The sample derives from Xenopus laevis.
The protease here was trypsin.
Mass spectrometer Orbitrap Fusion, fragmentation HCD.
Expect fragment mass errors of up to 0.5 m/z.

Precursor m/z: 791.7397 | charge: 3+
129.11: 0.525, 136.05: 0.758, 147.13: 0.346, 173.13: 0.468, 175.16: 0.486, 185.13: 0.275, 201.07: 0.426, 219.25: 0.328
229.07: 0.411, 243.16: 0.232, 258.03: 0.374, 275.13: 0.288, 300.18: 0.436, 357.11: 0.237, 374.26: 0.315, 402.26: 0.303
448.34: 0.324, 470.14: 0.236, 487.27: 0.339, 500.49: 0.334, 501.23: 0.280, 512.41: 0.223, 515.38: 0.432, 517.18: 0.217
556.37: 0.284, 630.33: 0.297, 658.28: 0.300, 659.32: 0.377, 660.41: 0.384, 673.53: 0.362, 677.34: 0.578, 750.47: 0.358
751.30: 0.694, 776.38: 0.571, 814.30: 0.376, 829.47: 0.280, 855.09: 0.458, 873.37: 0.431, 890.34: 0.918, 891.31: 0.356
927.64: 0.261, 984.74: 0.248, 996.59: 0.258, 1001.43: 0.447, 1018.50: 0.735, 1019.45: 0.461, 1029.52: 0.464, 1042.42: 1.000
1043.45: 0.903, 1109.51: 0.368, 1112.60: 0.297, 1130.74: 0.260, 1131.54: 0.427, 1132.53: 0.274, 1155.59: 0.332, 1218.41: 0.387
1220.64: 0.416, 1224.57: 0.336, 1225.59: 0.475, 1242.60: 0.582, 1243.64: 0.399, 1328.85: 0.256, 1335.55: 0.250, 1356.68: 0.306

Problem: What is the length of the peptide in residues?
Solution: It contains 22 residues.

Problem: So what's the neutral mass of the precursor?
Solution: Result 2372.197 Da; calc: (m/z − 1.00728) × 3.

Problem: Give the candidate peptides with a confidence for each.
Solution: IDASSRPSIDISIQNCGELVQK
Confidence: confident, 99%

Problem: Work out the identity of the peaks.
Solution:
ion	m/z
y1-H2O	129.11
y1	147.13
a2	201.07
b2	229.07
y2	275.13
b3	300.18
y3-NH3	357.11
y3	374.26
y4	487.27
b6	630.33
y6	673.53
y7	776.38
b8	814.30
y8	890.34
y8 isotope	891.31
b9	927.64
y9	1018.50
y9 isotope	1019.45
b10	1042.42
y21²⁺	1130.74
y10	1131.54
y10 isotope	1132.53
b11	1155.59
b12	1242.60
b12 isotope	1243.64

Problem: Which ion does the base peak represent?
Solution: m/z 1042.42 is assigned as b10, that is, the first 10 residues (IDASSRPSID), charge 1+.

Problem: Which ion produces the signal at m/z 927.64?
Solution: Ion: b9. m/z: 927.64. Corresponds to the first 9 residues (IDASSRPSI), charge 1+.

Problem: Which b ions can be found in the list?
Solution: b2, b3, b6, b8, b9, b10, b11 and b12.